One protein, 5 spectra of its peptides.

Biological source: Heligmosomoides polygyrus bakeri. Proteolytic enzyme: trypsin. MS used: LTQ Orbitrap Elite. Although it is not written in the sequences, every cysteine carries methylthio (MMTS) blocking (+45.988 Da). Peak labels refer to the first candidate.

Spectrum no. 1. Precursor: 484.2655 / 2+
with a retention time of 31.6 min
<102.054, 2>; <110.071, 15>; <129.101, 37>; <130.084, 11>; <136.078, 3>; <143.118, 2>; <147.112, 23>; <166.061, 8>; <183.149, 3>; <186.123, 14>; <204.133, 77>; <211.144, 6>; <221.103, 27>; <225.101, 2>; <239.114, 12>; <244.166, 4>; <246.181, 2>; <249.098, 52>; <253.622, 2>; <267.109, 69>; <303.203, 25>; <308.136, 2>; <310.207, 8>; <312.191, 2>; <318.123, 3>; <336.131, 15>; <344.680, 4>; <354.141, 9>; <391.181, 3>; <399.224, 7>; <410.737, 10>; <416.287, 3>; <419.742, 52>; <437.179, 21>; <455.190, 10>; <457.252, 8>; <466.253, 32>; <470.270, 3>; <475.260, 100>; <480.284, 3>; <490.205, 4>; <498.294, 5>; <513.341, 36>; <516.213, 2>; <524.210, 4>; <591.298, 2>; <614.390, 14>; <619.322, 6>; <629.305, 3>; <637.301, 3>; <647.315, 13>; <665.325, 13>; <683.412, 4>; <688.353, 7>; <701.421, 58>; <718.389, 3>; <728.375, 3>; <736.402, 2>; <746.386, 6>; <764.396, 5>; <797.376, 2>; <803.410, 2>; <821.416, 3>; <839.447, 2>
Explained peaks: 475.260 is precursor-18(2+); 204.133 is y2; 267.109 is b2; 701.421 is y7; 249.098 is b2-18; 419.742 is y8(2+); 129.101 is y1-18; 513.341 is y5; 303.203 is y3; 147.112 is y1; 437.179 is b4-18; 110.071 is H immonium; 336.131 is b3-18; 614.390 is y6; 186.123 is y2-18; 647.315 is b6-18; 665.325 is b6; 239.114 is a2; 130.084 is y1-17; 455.190 is b4; 410.737 is y8-18(2+); 354.141 is b3; 399.224 is internal-STPL; 746.386 is b7-18; 211.144 is internal-PL; 764.396 is b7; 683.412 is y7-18; 183.149 is internal-PL-28; 821.416 is b8; 416.287 is y4; 736.402 is a7; 102.054 is a1; 803.410 is b8-18; 312.191 is internal-TPL
Suggested sequence: EHSTPLVGK
Confidence: confident

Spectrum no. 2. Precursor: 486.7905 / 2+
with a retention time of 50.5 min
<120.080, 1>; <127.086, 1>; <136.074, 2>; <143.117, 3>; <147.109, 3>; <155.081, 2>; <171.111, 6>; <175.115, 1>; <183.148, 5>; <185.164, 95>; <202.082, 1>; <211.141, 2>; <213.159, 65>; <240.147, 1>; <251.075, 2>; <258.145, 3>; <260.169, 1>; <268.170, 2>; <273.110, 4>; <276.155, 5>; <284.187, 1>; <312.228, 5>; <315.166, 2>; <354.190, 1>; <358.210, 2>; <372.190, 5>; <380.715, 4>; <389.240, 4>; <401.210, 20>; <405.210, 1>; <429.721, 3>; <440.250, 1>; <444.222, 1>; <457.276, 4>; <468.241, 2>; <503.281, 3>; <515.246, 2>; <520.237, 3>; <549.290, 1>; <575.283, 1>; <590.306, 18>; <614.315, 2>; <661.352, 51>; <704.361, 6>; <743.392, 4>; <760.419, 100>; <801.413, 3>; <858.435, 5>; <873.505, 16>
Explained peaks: 760.419 is y7; 185.164 is a2; 213.159 is b2; 661.352 is y6; 873.505 is y8; 171.111 is internal-VA; 276.155 is y2; 312.228 is b3; 372.190 is internal-VASN; 389.240 is y3; 743.392 is y7-17; 380.715 is y7(2+); 503.281 is y4; 258.145 is y2-18; 143.117 is internal-VA-28; 315.166 is internal-SNI; 202.082 is internal-SN
Suggested sequence: VLVASNIEK
Confidence: confident

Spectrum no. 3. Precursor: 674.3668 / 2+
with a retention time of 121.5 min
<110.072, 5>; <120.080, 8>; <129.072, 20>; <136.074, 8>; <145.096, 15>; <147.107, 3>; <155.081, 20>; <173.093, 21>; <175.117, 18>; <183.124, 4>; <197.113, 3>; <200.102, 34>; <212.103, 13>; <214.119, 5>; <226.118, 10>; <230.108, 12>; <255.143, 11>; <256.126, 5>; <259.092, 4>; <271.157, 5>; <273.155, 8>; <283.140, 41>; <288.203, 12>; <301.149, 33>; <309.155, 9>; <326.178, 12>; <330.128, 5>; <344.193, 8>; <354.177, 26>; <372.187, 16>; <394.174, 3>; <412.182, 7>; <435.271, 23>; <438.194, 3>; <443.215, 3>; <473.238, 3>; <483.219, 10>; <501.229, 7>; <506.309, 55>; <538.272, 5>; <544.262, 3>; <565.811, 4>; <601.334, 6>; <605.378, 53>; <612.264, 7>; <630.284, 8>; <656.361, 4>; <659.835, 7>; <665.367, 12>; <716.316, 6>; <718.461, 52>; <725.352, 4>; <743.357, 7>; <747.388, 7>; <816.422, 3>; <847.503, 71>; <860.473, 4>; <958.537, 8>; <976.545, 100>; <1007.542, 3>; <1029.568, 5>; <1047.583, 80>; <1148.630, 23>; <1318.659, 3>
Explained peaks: 976.545 is y8; 1047.583 is y9; 847.503 is y7; 506.309 is y4; 605.378 is y5; 718.461 is y6; 283.140 is b4-18; 200.102 is b3; 301.149 is b4; 354.177 is b5-18; 1148.630 is y10; 435.271 is y3; 173.093 is internal-AT; 155.081 is internal-AT-18; 175.117 is y1; 372.187 is b5; 145.096 is internal-AT-28; 665.367 is precursor-18(2+); 288.203 is y2; 483.219 is b6-18; 344.193 is a5; 273.155 is a4; 958.537 is y8-18; 120.080 is F immonium; 501.229 is b6; 612.264 is b7-18; 743.357 is b8; 601.334 is y11-18(2+); 330.128 is internal-AEE; 1029.568 is y9-18; 259.092 is internal-EE; 725.352 is b8-18; 565.811 is y10-18(2+); 443.215 is internal-AEEL; 473.238 is a6
Suggested sequence: AGATAEELVAFIR
Confidence: confident

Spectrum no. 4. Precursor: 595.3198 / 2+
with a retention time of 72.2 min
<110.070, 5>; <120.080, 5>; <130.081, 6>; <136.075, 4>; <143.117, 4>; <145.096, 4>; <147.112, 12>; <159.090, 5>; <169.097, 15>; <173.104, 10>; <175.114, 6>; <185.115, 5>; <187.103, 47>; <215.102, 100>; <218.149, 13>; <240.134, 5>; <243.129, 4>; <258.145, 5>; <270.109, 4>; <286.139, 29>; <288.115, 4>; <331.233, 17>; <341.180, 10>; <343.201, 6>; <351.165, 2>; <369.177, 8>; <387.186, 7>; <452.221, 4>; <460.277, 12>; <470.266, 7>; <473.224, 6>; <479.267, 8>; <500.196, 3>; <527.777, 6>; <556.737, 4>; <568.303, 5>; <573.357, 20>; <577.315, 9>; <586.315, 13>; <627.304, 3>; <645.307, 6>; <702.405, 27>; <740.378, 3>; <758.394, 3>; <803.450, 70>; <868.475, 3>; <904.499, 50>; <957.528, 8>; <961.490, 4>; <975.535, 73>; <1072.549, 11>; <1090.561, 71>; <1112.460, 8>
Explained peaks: 215.102 is b2; 975.535 is y9; 1090.561 is y10; 803.450 is y7; 904.499 is y8; 286.139 is b3; 702.405 is y6; 573.357 is y5; 331.233 is y3; 586.315 is precursor-18(2+); 218.149 is y2; 460.277 is y4; 147.112 is y1; 1072.549 is y10-18; 369.177 is b4-18; 957.528 is y9-18; 479.267 is y9-18(2+); 387.186 is b4; 473.224 is internal-TELE; 258.145 is a3
Suggested sequence: VDATTELELAK
Confidence: confident

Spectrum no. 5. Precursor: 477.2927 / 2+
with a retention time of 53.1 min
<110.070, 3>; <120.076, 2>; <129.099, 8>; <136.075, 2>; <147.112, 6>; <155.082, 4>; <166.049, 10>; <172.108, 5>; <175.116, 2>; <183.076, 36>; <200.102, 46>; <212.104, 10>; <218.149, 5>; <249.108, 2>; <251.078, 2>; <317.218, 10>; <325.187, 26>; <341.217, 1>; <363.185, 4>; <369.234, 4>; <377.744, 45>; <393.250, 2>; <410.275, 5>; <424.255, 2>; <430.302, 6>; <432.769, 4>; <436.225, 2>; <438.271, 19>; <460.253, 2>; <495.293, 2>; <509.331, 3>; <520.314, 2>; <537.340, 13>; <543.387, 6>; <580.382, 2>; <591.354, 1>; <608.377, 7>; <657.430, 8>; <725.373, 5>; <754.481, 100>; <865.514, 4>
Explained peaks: 754.481 is y7; 200.102 is b2; 377.744 is y7(2+); 183.076 is b2-17; 325.187 is internal-PNL; 438.271 is internal-PNLI; 537.340 is internal-PNLIV; 317.218 is y3; 212.104 is internal-PN; 657.430 is y6; 608.377 is internal-PNLIVA; 430.302 is y4; 543.387 is y5; 147.112 is y1; 172.108 is a2; 218.149 is y2; 865.514 is y8-17; 369.234 is y7-17(2+); 341.217 is internal-NLI
Suggested sequence: AQPNLIVAK
Confidence: confident

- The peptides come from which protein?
  Protein disulfide-isomerase (HPBE_LOCUS6143, A0A183FHB8).

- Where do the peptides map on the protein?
  VDATTELELAK (79-89), AGATAEELVAFIR (337-349), EHSTPLVGK (350-358), VLVASNIEK (493-501), AQPNLIVAK (539-547).

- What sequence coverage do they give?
  That is 51 of 612 residues, so 8%.